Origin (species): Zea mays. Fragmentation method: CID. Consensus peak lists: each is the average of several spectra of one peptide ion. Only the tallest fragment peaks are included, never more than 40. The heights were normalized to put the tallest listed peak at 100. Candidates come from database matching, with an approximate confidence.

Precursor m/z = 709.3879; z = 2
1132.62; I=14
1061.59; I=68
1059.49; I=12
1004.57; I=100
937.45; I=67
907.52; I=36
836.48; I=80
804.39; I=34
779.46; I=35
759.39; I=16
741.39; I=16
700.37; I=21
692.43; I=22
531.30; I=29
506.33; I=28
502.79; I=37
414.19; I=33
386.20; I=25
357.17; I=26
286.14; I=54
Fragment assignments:
* 286.14 = b3
* 357.17 = b4
* 386.20 = a5
* 414.19 = b5
* 502.79 = y10²⁺
* 506.33 = y4
* 531.30 = y11²⁺
* 692.43 = y6
* 700.37 = p-H2O²⁺
* 779.46 = y7
* 836.48 = y8
* 907.52 = y9
* 1004.57 = y10
* 1059.49 = b12
* 1061.59 = y11
* 1132.62 = y12
Leading candidate: LGDAGPAGSSVFLVK (prob. 0.99)
Chemical formula: C64H104N16O20
Share of listed intensity explained: 82%
Bond coverage: 9 of 14
Residues the ladder does not order: L1-D3, S10-V11, L13-K15